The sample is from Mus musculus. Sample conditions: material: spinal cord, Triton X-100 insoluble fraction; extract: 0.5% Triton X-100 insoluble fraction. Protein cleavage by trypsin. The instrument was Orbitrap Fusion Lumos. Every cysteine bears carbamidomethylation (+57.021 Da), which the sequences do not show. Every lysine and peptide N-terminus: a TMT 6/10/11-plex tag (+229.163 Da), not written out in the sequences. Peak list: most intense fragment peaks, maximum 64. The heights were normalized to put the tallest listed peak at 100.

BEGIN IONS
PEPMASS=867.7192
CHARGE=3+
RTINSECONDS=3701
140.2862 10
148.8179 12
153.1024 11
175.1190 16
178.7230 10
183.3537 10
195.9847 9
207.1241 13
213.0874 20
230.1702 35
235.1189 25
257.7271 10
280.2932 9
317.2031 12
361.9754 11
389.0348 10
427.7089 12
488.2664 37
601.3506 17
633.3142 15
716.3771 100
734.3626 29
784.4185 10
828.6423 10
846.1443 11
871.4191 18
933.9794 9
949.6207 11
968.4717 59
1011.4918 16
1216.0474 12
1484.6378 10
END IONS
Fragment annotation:
m/z 716.3771: b5
m/z 968.4717: y8
m/z 488.2664: b3
m/z 230.1702: intact tag
m/z 734.3626: y6
m/z 235.1189: PH internal
m/z 213.0874: DP internal
m/z 871.4191: y7
m/z 601.3506: b4
m/z 1011.4918: b8-64
m/z 175.1190: y1
m/z 633.3142: y5
m/z 207.1241: PH-28 internal
m/z 317.2031: b1
Assignment: SGNIDPM(+15.99)DPDACDPHTGQCLR
Confidence: 0.65
Alternative assignments: SGNIDP(+15.99)MDPDACDPHTGQCLR - 0.10; SGNIDPMDP(+15.99)DACDPHTGQCLR - 0.10
Too few site-determining ions to place the modification firmly.
Source protein: Laminin subunit beta-2 (Lamb2, Q61292)
Residues: 990-1010
Measured neutral mass: 2600.136 Da